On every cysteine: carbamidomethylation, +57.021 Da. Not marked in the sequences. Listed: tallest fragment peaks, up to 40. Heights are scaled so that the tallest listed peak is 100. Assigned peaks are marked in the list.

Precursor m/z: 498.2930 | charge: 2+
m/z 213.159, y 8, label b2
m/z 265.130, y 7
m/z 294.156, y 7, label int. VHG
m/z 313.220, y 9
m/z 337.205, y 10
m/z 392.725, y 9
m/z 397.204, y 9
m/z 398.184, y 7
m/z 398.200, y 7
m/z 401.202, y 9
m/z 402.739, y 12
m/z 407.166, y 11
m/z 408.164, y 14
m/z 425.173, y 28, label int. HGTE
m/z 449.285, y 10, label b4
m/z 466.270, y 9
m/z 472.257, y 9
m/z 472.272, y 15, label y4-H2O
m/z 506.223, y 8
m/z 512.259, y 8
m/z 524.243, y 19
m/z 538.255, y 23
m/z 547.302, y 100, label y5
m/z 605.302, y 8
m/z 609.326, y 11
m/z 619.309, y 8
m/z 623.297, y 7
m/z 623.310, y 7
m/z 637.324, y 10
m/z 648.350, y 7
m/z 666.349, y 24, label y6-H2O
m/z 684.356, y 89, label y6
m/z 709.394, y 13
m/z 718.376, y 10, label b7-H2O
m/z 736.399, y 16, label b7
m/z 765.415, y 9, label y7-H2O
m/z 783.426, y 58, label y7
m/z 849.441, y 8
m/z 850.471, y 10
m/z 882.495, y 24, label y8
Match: IVVHGTELK (prob. 99%)
Modified residues: none; Theoretical neutral mass: 994.5811 Da; Intensity explained: 60%; Cleavages seen: 5 of 8; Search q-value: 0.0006; Cleavage: one end was not made by the enzyme; Order taken from the database: G5-E7, L8-K9

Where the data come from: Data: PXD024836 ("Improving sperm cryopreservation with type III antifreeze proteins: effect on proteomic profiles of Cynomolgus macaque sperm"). Experimental condition: organism: Macaca fascicularis; material: sperm. Digest: trypsin. MS instrument: timsTOF Pro.